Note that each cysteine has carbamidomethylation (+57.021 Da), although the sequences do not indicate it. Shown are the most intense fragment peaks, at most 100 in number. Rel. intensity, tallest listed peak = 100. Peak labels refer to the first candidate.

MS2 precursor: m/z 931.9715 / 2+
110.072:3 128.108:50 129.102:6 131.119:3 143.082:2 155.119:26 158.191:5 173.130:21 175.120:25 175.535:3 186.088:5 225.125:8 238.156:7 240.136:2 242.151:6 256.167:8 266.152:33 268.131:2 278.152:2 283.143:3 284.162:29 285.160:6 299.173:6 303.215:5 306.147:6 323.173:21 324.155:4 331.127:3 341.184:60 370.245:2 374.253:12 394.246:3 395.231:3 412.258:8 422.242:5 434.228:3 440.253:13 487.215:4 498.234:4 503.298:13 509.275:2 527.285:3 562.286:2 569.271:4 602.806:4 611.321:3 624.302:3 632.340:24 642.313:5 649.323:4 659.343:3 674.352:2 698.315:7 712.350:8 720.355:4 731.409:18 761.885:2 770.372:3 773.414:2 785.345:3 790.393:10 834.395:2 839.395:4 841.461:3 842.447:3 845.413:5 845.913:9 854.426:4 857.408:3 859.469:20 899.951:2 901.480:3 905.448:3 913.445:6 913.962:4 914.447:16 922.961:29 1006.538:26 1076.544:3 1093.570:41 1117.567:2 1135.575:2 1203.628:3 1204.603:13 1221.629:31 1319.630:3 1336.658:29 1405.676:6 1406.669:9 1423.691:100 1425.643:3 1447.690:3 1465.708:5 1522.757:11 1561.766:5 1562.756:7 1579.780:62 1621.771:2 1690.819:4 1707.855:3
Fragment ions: 128.108 = a1+, 175.120 = y1+, 186.088 = internal-QG, 256.167 = a2+, 266.152 = b2-H2O+, 284.162 = b2+, 285.160 = internal-QGV, 303.215 = y2+, 323.173 = b3-H2O+, 324.155 = b3-NH3+, 331.127 = internal-SDQ, 341.184 = b3+, 374.253 = y3+, 412.258 = a4+, 422.242 = b4-H2O+, 440.253 = b4+, 503.298 = y4+, 509.275 = b5-H2O+, 527.285 = b5+, 602.806 = y10-NH3++, 611.321 = y10++, 624.302 = b6-H2O+, 632.340 = y5+, 642.313 = b6+, 712.350 = y12++, 731.409 = y6+, 761.885 = y13++, 770.372 = b7+, 790.393 = y14++, 839.395 = b8-H2O+, 841.461 = y7-H2O+, 842.447 = y7-NH3+, 845.413 = y15-H2O++, 845.913 = y15-NH3++, 854.426 = y15++, 857.408 = b8+, 859.469 = y7+, 922.961 = p-H2O++, 1006.538 = y8+, 1076.544 = y9-NH3+, 1093.570 = y9+, 1203.628 = y10-H2O+, 1204.603 = y10-NH3+, 1221.629 = y10+, 1319.630 = y11-NH3+, 1336.658 = y11+, 1405.676 = y12-H2O+, 1406.669 = y12-NH3+, 1423.691 = y12+, 1522.757 = y13+, 1561.766 = y14-H2O+, 1562.756 = y14-NH3+, 1579.780 = y14+, 1690.819 = y15-NH3+, 1707.855 = y15+
Match: [Acetyl]-LQGVSDQSFQVEEAKR [moderate]
Neutral mass: 1861.928 Da

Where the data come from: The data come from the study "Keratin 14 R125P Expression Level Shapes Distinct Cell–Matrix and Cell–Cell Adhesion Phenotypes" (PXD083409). Sample from Homo sapiens. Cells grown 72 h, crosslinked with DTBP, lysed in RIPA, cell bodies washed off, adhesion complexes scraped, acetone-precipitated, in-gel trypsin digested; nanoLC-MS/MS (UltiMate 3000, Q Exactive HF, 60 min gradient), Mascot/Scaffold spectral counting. Recorded for this sample: material: integrin adhesion complexes from keratinocytes; time: 72 h culture; extract: DTBP-crosslinked integrin adhesion complex isolation, in-gel trypsin digestion. The digest was prepared with trypsin. Instrument for these spectra: Q Exactive HF.